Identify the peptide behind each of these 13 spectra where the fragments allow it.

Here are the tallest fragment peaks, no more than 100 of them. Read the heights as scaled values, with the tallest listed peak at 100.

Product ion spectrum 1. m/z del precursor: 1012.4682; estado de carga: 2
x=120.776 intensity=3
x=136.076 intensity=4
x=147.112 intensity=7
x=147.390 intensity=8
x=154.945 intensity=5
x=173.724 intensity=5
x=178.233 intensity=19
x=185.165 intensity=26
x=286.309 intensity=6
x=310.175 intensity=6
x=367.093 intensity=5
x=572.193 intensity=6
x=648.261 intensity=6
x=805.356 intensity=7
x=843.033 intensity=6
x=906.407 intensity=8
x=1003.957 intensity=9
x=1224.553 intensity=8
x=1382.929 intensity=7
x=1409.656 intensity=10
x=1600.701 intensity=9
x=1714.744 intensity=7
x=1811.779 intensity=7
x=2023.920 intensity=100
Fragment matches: 147.112 (y1 +K), 310.175 (y2 +Y), 648.261 (y5 +SD[+21.9819]N), 1224.553 (y10), 805.356 (y14 2+), 1811.779 (y16 +SD), 1600.701 (b15), 1714.744 (b16 +N), 185.165 (a2), 1003.957 (prec-NH3 2+), 2023.920 (prec), 136.076 (Y immonium)
Proposed sequence: LVSDAENAYQTAISDNYK, carrying a sodium ion in place of a proton (+21.982 Da) at an undetermined site
Confidence: tentative, 40%
Other candidates: another sequence or form (tentative, 60%)
Measured neutral mass: 2022.922 Da

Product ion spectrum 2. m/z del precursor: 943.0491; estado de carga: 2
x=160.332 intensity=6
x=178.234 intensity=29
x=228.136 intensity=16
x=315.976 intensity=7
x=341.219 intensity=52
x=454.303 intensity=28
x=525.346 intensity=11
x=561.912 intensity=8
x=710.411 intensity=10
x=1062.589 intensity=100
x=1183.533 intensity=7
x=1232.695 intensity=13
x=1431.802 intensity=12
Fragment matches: 1062.589 (y9), 1232.695 (y11 +GL), 1431.802 (y13 +AQ), 228.136 (b2 +[+43.0058]-AL), 341.219 (b3 +L), 454.303 (b4 +L), 525.346 (b5 +A), 710.411 (b7 +QG)
Proposed sequence: [+43.0058]-ALLLAQGLPPLHQLETK
Confidence: tentative, 40%
Other candidates: another sequence or form (tentative, 60%)
Measured neutral mass: 1884.084 Da

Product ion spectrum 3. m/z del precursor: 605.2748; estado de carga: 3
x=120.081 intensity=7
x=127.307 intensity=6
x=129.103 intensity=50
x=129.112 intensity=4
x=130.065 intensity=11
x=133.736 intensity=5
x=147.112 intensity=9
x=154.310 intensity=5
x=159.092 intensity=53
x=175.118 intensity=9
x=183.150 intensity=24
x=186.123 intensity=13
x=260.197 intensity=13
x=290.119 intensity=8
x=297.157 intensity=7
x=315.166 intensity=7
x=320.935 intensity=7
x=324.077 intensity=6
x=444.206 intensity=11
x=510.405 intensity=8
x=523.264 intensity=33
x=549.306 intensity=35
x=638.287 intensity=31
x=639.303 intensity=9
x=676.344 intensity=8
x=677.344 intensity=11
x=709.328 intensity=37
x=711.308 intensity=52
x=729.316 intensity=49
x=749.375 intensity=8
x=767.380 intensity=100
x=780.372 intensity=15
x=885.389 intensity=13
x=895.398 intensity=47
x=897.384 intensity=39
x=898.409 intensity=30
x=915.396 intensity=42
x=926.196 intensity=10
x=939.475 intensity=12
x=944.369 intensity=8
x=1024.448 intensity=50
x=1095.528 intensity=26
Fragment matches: 147.112 (y1 +K), 260.197 (y2 +L), 549.306 (y5 +TGM), 767.380 (y7 +SM), 729.316 (b6), 915.396 (b7 +W), 129.103 (y1-H2O), 749.375 (y7-H2O), 711.308 (b6-H2O), 897.384 (b7-H2O), 290.119 (internal MTG), 159.092 (W immonium)
Proposed sequence: EAQREDWMSMTGMLK isolated at M+1
Confidence: good, 90%
Other candidates: none found
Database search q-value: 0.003
Measured neutral mass: 1812.803 Da (M+1 peak)

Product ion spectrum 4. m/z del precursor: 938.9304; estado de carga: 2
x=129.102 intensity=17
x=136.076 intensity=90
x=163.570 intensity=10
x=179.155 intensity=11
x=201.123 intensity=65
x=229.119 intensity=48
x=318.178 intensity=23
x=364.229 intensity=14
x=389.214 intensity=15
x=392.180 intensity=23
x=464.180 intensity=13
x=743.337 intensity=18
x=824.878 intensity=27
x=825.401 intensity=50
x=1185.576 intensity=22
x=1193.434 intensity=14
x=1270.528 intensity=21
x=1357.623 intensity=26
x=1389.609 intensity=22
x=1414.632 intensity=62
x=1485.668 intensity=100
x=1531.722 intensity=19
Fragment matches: 318.178 (y3 +GNK), 389.214 (y4 +A), 1357.623 (y14), 1414.632 (y15 +G), 1485.668 (y16 +A), 743.337 (y16 2+), 824.878 (y17 2+ +Y), 229.119 (b2 +DI), 392.180 (b3 +Y), 1270.528 (b13), 129.102 (y1-H2O), 201.123 (a2), 136.076 (Y immonium)
Proposed sequence: DIYAGGDMASAPVFAAGNK with a sodium ion in place of a proton (+21.982 Da) (unlocalised)
Confidence: tentative, 40%
Other candidates: another sequence or form (tentative, 60%)
Measured neutral mass: 1875.846 Da

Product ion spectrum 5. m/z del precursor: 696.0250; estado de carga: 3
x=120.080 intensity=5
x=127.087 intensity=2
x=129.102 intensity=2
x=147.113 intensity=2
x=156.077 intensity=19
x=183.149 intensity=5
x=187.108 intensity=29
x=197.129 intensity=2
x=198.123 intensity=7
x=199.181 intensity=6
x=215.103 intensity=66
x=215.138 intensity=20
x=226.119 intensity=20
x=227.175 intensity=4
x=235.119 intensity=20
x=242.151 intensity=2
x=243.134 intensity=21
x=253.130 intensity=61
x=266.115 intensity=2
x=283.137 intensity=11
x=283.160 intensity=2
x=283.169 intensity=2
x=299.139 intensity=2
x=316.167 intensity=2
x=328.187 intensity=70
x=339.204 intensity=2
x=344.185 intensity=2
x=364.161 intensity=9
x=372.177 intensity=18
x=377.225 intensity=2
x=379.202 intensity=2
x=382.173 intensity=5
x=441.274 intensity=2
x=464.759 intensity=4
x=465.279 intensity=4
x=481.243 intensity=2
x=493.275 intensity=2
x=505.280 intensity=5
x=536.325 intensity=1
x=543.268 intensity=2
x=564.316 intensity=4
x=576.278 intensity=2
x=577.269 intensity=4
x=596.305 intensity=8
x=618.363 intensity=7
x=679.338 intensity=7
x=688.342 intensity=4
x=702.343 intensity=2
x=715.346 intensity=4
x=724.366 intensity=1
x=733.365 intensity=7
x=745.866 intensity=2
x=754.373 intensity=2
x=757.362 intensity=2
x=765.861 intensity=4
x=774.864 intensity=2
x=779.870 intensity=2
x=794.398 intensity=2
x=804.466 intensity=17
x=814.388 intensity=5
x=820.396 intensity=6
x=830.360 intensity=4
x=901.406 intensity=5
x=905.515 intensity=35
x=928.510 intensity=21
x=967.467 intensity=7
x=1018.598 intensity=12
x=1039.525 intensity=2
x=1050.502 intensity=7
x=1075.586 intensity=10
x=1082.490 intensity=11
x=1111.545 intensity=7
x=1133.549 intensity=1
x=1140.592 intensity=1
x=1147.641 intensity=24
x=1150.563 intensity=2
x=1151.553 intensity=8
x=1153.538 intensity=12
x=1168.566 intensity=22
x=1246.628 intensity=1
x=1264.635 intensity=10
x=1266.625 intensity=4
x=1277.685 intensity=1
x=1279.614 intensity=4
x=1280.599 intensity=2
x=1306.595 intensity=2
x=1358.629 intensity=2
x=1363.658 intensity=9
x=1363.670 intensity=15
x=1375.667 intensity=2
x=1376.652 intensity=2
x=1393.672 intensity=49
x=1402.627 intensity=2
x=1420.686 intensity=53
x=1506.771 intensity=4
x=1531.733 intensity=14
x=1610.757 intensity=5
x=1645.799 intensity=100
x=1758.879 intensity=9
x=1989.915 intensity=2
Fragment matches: 156.077 (y1 +H), 253.130 (y2 +P), 382.173 (y3 +E), 596.305 (y5 +TI), 733.365 (y6 +H), 820.396 (y7 +S), 967.467 (y8 +F), 1082.490 (y9 +D), 1153.538 (y10 +A), 577.269 (y10 2+), 1266.625 (y11 +L), 1363.658 (y12 +P), 1420.686 (y13 +G), 1645.799 (y15 +PQ), 1758.879 (y16 +L), 215.103 (b2 +DV), 328.187 (b3 +I), 441.274 (b4 +L), 235.119 (y2-H2O), 364.161 (y3-H2O), 715.346 (y6-H2O), 1531.733 (y14-NH3), 187.108 (a2), 197.129 (internal TI-H2O), 198.123 (internal PQ-CO), 199.181 (internal IL-CO), 215.138 (internal TI), 226.119 (internal PQ), 227.175 (internal IL), 243.134 (internal IE), 339.204 (internal LPQ), 344.185 (internal TIE), 481.243 (internal HTIE), 493.275 (internal PQGPL), 564.316 (internal PQGPLA), 120.080 (F immonium)
Proposed sequence: DVILPQGPLADFSHTIEPH
Confidence: firm, 99%
Other candidates: none found
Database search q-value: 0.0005
Measured neutral mass: 2085.053 Da
Cleavage: one end was not made by the enzyme

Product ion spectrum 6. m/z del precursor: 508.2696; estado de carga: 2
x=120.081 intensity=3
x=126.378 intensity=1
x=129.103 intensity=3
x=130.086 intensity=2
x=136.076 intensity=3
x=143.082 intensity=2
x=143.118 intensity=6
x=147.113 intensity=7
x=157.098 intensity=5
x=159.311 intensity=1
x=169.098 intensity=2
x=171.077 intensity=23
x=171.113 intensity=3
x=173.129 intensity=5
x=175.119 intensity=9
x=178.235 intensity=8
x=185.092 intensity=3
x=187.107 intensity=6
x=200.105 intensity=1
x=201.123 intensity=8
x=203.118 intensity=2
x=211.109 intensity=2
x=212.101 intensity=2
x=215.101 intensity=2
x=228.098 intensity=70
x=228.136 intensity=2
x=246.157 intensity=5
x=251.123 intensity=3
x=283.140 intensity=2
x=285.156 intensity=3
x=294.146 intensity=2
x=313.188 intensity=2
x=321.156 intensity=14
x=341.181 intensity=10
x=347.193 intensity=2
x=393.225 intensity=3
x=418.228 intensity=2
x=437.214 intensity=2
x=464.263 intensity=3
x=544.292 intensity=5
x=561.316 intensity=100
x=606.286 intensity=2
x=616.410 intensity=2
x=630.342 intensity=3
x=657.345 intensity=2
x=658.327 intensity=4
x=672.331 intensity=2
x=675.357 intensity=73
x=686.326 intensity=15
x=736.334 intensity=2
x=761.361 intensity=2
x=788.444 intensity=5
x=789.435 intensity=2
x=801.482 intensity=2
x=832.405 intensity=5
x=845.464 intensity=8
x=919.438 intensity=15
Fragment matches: 175.119 (y1 +R), 246.157 (y2 +A), 393.225 (y3 +F), 464.263 (y4 +A), 561.316 (y5 +P), 675.357 (y6 +N), 788.444 (y7 +L), 845.464 (y8 +G), 171.077 (b2 +[+27.9949]-AA), 228.098 (b3 +G), 341.181 (b4 +L), 544.292 (y5-NH3), 658.327 (y6-NH3), 437.214 (b5-H2O), 606.286 (b7-NH3), 143.082 (a2), 200.105 (a3), 313.188 (a4), 143.118 (internal GL-CO), 169.098 (internal PA), 171.113 (internal GL), 212.101 (internal NP), 228.136 (internal LN), 283.140 (internal NPA), 285.156 (internal GLN), 120.081 (F immonium)
Proposed sequence: [+27.9949]-AAGLNPAFAR
Confidence: good, 90%
Other candidates: none found
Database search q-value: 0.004
Measured neutral mass: 1014.525 Da

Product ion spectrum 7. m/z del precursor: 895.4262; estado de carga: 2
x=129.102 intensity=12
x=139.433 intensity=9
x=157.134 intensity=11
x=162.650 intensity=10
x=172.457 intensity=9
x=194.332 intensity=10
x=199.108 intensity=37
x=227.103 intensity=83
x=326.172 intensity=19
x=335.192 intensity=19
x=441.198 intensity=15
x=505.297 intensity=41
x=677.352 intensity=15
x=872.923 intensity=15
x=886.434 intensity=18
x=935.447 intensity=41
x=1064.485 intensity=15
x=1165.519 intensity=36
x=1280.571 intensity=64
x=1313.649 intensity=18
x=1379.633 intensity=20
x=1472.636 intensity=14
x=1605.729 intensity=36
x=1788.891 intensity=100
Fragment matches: 335.192 (y3 +TSK), 505.297 (y5 +GI), 677.352 (y7 +GN[+0.9840]), 935.447 (y10 +GSN), 1064.485 (y11 +E), 1165.519 (y12 +T), 1280.571 (y13 +D), 1379.633 (y14 +V), 1605.729 (y16 +PE), 129.102 (y1-H2O), 157.134 (a2), 886.434 (prec-H2O 2+), 199.108 (internal PE-CO), 227.103 (internal PE), 326.172 (internal PEV), 441.198 (internal PEVD)
Proposed sequence: ALPEVDTEGSNGN[+0.9840]GITSK
Confidence: good, 95%
Other candidates: none found
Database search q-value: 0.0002
Measured neutral mass: 1788.838 Da

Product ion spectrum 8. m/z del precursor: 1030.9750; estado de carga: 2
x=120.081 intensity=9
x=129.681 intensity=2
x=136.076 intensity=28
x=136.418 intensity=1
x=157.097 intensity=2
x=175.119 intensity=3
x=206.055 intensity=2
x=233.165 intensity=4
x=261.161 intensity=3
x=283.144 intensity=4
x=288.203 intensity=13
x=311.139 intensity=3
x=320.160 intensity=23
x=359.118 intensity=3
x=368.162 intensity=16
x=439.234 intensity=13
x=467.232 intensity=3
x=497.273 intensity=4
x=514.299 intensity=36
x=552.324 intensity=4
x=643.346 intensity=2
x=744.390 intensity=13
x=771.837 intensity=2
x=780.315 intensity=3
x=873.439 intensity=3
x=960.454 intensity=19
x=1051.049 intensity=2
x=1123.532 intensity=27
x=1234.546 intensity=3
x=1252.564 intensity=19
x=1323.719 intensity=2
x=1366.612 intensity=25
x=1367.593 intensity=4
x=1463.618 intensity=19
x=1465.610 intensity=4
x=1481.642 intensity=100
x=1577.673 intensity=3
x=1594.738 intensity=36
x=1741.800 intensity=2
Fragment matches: 175.119 (y1 +R), 288.203 (y2 +L), 514.299 (y4 +PE), 643.346 (y5 +E), 744.390 (y6 +T), 873.439 (y7 +E), 960.454 (y8 +S), 1123.532 (y9 +Y), 1252.564 (y10 +E), 1367.593 (y11 +N[+0.9840]), 1481.642 (y12 +N), 1594.738 (y13 +I), 1741.800 (y14 +F), 157.097 (b2 +VG), 320.160 (b3 +Y), 467.232 (b4 +F), 497.273 (y4-NH3), 1234.546 (y10-H2O), 1463.618 (y12-H2O), 1577.673 (y13-NH3), 439.234 (a4), 233.165 (internal FI-CO), 261.161 (internal FI), 283.144 (internal YF-CO), 311.139 (internal YF), 359.118 (internal NN[+0.9840]E), 368.162 (internal GYF), 120.081 (F immonium), 136.076 (Y immonium)
Proposed sequence: VGYFINN[+0.9840]EYSETEPELR
Confidence: fair, 70%
Other candidates: VGYFIN[+0.9840]NEYSETEPELR (speculative, 25%)
Measured neutral mass: 2059.935 Da

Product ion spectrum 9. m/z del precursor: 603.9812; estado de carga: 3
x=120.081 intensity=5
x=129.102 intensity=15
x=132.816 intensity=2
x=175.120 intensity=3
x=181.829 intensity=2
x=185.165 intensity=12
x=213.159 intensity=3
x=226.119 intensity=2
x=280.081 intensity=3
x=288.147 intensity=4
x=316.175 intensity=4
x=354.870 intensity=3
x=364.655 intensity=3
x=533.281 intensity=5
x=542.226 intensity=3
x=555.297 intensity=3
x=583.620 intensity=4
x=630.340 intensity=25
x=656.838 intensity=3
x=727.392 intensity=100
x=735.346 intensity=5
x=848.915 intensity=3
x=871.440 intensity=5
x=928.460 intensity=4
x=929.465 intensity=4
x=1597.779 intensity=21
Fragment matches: 175.120 (y1 +R), 533.281 (y4 +C[+57.0215]VV), 630.340 (y5 +P), 727.392 (y6 +P), 871.440 (y8 +GS), 928.460 (y9 +G), 735.346 (y15 2+), 1597.779 (y16 +K), 848.915 (y17 2+ +V), 213.159 (b2 +LV), 185.165 (a2), 226.119 (internal PGA), 929.465 (y9 iso1)
Proposed sequence: LVKPGASNN[+0.9840]GGSPPC[+57.0215]VVR
Confidence: fair, 75%
Other candidates: LVKPGASN[+0.9840]NGGSPPC[+57.0215]VVR (speculative, 20%)
Measured neutral mass: 1808.922 Da

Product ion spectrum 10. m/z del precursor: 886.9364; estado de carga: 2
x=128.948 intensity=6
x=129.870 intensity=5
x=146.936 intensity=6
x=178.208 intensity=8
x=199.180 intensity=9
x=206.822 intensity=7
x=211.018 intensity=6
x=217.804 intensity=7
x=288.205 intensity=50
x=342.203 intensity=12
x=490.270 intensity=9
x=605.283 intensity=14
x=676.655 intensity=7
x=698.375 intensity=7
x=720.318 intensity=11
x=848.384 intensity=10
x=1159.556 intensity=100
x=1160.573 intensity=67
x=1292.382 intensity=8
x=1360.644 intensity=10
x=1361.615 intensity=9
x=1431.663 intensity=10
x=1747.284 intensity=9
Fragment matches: 288.205 (y2 +LR), 490.270 (y4 +SD), 605.283 (y5 +D), 720.318 (y6 +N[+0.9840]), 848.384 (y7 +Q), 1159.556 (y10 +PTL), 1360.644 (y12 +SN), 1431.663 (y13 +A), 342.203 (b3 +LLD), 199.180 (a2)
Proposed sequence: LLDASNPTLQN[+0.9840]DSDLR
Confidence: firm, 99%
Other candidates: none found
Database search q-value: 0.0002
Measured neutral mass: 1771.858 Da

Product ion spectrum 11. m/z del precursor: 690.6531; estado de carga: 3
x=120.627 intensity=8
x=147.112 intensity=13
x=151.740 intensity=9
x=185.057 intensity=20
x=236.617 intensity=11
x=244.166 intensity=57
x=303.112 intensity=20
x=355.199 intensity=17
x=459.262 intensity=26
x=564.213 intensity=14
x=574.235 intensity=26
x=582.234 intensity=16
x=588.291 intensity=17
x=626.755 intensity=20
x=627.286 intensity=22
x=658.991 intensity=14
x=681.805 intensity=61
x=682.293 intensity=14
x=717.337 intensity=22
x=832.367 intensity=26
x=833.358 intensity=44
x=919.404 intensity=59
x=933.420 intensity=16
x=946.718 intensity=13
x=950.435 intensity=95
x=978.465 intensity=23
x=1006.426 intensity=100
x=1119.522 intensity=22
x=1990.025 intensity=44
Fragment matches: 147.112 (y1 +K), 244.166 (y2 +P), 459.262 (y4 +SQ), 588.291 (y5 +E), 717.337 (y6 +E), 832.367 (y7 +D), 919.404 (y8 +S), 1006.426 (y9 +S), 1119.522 (y10 +L), 582.234 (b6), 950.435 (b10), 355.199 (y3-NH3), 564.213 (b6-H2O), 833.358 (b9-H2O), 933.420 (b10-NH3)
Proposed sequence: NN[+0.9840]GASHPTAVLSSDEESQPK isolated at M+1
Confidence: tentative, 60%
Other candidates: N[+0.9840]NGASHPTAVLSSDEESQPK isolated at M+1 (speculative, 30%)
Measured neutral mass: 2068.937 Da (M+1 peak)

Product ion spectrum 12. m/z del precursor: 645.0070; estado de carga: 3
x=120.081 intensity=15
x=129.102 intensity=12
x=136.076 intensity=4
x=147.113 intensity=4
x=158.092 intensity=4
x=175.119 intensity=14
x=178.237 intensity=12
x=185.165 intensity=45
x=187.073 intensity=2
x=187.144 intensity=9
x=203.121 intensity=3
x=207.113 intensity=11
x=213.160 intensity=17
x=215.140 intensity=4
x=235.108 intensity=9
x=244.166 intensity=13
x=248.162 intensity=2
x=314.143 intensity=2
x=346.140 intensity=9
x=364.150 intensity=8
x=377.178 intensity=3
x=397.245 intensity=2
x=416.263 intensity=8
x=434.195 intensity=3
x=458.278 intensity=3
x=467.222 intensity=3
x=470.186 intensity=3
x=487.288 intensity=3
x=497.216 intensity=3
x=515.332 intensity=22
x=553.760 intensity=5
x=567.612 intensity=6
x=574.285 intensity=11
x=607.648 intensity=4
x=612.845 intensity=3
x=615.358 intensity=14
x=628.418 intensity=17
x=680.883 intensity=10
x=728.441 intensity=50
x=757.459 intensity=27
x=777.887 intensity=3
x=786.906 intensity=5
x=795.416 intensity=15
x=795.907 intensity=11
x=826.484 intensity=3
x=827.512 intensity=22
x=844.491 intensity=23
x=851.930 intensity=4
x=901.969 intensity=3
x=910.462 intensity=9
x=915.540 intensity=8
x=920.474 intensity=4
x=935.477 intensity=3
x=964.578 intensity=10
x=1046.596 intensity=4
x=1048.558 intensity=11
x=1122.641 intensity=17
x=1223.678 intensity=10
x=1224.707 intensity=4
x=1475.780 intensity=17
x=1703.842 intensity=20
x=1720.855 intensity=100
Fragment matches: 175.119 (y1 +R), 615.358 (y5), 728.441 (y6 +L), 827.512 (y7 +V), 964.578 (y8 +H), 1122.641 (y10 +GT), 1223.678 (y11 +T), 680.883 (y12 2+ +H), 1475.780 (y13 +N[+0.9840]), 795.416 (y14 2+ +N), 1720.855 (y15 +M), 910.462 (y16 2+ +V), 213.160 (b2 +LV), 553.760 (b10 2+), 158.092 (y1-NH3), 786.906 (y14-NH3 2+), 1703.842 (y15-NH3), 851.930 (y15-H2O 2+), 901.969 (y16-NH3 2+), 185.165 (a2)
Proposed sequence: LVMNN[+0.9840]HTGTHVLNNVLR
Confidence: tentative, 60%
Other candidates: LVMN[+0.9840]NHTGTHVLNNVLR (tentative, 40%)
Measured neutral mass: 1931.999 Da

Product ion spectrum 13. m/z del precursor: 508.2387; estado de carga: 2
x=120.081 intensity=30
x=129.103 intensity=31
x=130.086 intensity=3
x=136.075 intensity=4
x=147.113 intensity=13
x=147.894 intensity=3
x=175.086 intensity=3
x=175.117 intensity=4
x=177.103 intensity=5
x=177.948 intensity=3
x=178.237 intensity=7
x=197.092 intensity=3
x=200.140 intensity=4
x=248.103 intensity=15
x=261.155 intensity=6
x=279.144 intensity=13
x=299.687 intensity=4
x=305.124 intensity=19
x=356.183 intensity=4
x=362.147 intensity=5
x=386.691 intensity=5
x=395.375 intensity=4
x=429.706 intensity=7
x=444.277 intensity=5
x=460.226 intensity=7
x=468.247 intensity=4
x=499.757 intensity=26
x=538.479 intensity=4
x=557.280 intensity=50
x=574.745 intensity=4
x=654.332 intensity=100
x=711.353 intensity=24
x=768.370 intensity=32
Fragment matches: 175.117 (y1 +R), 460.226 (y5), 557.280 (y6 +P), 279.144 (y6 2+), 654.332 (y7 +P), 711.353 (y8 +G), 356.183 (y8 2+), 768.370 (y9 +G), 248.103 (b2 +[+43.0058]-GF), 305.124 (b3 +G), 362.147 (b4 +G), 120.081 (F immonium)
Proposed sequence: [+43.0058]-GFGGPPGGGNR
Confidence: good, 90%
Other candidates: none found
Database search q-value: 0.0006
Measured neutral mass: 1014.463 Da

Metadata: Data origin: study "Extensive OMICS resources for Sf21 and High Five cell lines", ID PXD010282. Organisms in this study: Spodoptera frugiperda and Trichoplusia ni. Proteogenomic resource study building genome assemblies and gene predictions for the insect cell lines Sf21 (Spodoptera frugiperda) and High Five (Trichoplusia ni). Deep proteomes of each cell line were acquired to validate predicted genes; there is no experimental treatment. The peptides result from digestion with trypsin. Note that fragments of known charge are reported as if singly charged.